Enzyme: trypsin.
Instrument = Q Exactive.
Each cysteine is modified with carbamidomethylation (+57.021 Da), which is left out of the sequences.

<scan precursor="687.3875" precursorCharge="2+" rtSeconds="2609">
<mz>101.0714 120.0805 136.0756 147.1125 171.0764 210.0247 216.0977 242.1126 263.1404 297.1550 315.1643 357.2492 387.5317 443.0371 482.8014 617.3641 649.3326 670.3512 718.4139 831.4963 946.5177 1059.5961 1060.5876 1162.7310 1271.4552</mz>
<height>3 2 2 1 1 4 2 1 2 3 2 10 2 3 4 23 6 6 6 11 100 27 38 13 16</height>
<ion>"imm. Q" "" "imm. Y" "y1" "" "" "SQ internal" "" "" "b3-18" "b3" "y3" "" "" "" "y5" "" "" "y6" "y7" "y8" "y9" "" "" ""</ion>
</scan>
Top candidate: VSQIDITPYPIK
Confidence: firm, 99%
Could also be: -
Precursor mass error: +0.2 ppm
Bonds covered: 7 of 11
Observed mass: 1372.760 Da